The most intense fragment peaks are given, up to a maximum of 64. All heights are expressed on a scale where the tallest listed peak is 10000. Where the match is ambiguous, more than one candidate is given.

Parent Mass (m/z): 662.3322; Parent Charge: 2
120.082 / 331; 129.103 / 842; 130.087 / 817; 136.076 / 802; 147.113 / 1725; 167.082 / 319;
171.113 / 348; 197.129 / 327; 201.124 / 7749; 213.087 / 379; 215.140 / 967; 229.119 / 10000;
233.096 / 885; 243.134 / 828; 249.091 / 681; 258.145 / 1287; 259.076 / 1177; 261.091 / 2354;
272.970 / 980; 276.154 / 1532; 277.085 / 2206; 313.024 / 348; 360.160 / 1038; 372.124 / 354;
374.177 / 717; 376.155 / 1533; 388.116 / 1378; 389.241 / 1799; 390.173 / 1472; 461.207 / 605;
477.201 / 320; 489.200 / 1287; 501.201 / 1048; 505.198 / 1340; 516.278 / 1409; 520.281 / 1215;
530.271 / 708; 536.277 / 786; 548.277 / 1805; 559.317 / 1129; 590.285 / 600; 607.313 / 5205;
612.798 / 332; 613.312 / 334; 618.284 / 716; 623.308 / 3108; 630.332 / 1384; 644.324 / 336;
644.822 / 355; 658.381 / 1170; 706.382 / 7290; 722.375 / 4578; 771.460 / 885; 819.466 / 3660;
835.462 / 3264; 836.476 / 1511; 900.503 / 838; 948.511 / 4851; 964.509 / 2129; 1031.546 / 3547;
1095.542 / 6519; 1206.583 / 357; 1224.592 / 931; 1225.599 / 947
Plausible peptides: {"VEM(ox)EIVSMLEK": "high, 99%"}
Modifications: oxidation on M3
Share of listed intensity explained: 70%
Backbone bonds with an ion: 10 of 10
Source protein: Tropomodulin-1 (TMOD1, P28289)
Residues: 298-308
Taxon: Homo sapiens
Neutral mass: 1322.650 Da
Residues the ladder does not order: none
Fragment ions: y1-18 129.103 | y1-17 130.087 | y1 147.113 | a2 201.124 | int EI-28 215.140 | b2 229.119 | int EI 243.134 | int EM(ox)-28 249.091 | y2-18 258.145 | int EM(ox)-18 259.076 | y2 276.154 | int EM(ox) 277.085 | int MLE 374.177 | b3 376.155 | y3 389.241 | int M(ox)EI 390.173 | int SMLE 461.207 | a4 477.201 | b4 505.198 | y9-64^2 516.278 | y4 520.281 | y9^2 548.277 | y5-17 590.285 | y5 607.313 | y10^2 612.798 | b5 618.284 | parent-64^2 630.332 | y6 706.382 | y7 819.466 | y8 948.511 | y9-64 1031.546 | y9 1095.542 | y10-18 1206.583 | y10 1224.592 | y10+i 1225.599

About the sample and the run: The sample derives from Homo sapiens. Proteins were proteolysed with trypsin. Precursor fragmentation: HCD.